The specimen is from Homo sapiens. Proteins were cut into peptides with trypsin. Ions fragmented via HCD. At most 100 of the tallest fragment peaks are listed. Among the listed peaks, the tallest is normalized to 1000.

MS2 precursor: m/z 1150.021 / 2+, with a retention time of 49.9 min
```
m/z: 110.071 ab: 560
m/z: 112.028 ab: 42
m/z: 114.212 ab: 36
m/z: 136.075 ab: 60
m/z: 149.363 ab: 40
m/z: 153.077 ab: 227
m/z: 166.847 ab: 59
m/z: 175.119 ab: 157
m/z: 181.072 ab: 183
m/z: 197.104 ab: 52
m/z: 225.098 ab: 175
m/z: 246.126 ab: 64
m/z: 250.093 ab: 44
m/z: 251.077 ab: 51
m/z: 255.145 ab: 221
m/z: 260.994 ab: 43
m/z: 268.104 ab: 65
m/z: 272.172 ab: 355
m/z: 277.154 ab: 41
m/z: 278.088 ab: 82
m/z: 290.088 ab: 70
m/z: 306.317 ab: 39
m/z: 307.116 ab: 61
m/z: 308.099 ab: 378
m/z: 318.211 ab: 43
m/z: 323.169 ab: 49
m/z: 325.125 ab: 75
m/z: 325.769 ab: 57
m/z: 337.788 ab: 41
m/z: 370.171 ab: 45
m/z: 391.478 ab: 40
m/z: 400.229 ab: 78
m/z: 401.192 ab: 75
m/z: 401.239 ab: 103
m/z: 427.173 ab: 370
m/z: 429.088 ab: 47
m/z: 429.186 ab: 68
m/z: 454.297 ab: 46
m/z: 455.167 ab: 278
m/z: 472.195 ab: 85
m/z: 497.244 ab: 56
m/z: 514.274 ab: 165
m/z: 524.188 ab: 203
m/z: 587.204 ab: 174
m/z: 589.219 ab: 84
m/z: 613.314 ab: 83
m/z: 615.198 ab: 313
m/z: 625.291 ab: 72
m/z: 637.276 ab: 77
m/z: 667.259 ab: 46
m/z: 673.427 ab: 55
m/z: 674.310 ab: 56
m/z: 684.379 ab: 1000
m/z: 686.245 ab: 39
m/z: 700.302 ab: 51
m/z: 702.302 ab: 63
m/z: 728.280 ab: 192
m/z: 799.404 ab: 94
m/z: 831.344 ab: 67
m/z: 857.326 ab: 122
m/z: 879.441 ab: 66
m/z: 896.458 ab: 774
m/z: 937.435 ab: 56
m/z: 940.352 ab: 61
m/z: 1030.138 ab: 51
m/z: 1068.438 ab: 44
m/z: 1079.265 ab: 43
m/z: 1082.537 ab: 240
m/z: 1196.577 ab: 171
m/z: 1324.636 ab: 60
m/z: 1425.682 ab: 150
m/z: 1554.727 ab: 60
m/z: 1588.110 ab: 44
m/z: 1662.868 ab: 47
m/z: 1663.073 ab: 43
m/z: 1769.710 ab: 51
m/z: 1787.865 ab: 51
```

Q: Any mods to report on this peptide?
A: Yes, report carbamylation on the N-terminus and carbamidomethylation on C5.

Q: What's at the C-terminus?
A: Arginine, R.

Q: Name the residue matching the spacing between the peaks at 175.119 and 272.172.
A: The observed gap, 97.053, agrees with the residue mass of proline (P), 97.053.

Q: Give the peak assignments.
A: y6 = 684.38 | y8 = 896.46 | immonium H = 110.07 | y2 = 272.17 | y9 = 1082.54 | a1 = 153.08 | y2-NH3 = 255.15 | b1 = 181.07 | y10 = 1196.58 | y4 = 514.27 | y1 = 175.12 | y12 = 1425.68 | y7 = 799.40 | b4 = 472.20 | y3 = 400.23 | b3 = 325.13 | int(PDAVNQ) = 625.29 | int(QNW) = 429.19 | b2 = 268.10 | b3-H2O = 307.12 | y11 = 1324.64 | y13 = 1554.73 | y4-NH3 = 497.24 | b2-H2O = 250.09

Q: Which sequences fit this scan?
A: [Carbamyl]-HSGFC[Carbamidomethyl]LETQNWPDAVNQPR
Certainty: firm, 99%

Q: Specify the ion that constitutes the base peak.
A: m/z 684.379 is due to y6, that is, the last 6 residues (AVNQPR), charge 1+.

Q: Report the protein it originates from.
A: Galactose mutarotase (GALM, Q96C23), residues 301 to 319.